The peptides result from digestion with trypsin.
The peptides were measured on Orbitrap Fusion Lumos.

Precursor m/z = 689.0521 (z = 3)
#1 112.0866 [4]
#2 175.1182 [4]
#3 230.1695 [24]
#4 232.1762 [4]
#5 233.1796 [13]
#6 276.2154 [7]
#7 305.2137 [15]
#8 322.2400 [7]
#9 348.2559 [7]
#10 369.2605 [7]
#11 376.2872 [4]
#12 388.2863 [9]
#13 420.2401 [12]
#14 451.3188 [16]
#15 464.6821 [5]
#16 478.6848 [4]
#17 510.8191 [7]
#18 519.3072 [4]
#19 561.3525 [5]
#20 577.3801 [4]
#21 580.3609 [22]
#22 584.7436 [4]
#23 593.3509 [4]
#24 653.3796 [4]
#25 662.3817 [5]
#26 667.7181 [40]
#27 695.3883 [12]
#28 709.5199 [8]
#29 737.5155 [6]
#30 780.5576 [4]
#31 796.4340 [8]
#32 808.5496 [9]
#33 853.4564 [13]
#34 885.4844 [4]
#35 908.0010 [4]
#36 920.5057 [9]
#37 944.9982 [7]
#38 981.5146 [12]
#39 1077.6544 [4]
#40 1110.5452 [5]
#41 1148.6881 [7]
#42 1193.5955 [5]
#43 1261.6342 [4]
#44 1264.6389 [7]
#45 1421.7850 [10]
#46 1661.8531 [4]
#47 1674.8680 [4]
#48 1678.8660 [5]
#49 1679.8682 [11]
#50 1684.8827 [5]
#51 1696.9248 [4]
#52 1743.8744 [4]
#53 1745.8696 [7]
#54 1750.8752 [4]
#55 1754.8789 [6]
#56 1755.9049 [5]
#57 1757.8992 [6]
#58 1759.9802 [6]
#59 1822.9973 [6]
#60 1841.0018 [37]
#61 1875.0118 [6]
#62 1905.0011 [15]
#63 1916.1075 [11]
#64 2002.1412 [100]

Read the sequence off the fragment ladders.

Neutral precursor mass: 2064.134 Da, from m/z 689.0521 at charge 3+.

The y series goes from the C-terminus, and its starting value is water plus a proton (19.018):
y1 451.3188: +432.3010 = K(+304.21)
y2 580.3609: +129.0421 = E
y3 695.3883: +115.0274 = D
y4 796.4340: +101.0457 = T
y5 853.4564: +57.0224 = G
y 981.5146: +128.0582 = tentatively Q, or A + G, order unknown
Intact peptide (MH+) less the final y ion: 1083.63 = a gap (residues unknown)

b series | from N-terminus | start H+ (1.007):
b1 737.5155: +736.5082 = K(+304.21) with the terminal +304.21
b2 808.5496: +71.0341 = A

From b 808.5496, y 981.5146 and the neutral mass: 276.08 = tentatively E + M(+15.99), order unknown

That gives [TMTpro]-K[TMTpro]A<gap 276.08><gap 128.0582>GTDEK[TMTpro]; these steps do not settle the rest.

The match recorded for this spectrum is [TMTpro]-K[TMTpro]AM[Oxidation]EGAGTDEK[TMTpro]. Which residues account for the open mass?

276.08 Da is M[Oxidation]E, whose residues add up to 276.078.
128.0582 Da is GA, whose residues add up to 128.059.
The whole peptide comes to 2064.134 Da, against 2064.134 measured.

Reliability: firm
Annotated peaks: 305.21 intact tag, 369.26 b1^2, 451.32 y1, 580.36 y2, 667.72 p-64^3, 695.39 y3, 709.52 a1, 737.52 b1, 780.56 a2, 796.43 y4, 808.55 b2, 853.46 y5, 981.51 y7, 1077.65 b5-64, 1148.69 b6-64, 1193.60 y9-64, 1264.64 y10-64, 1421.79 b9-64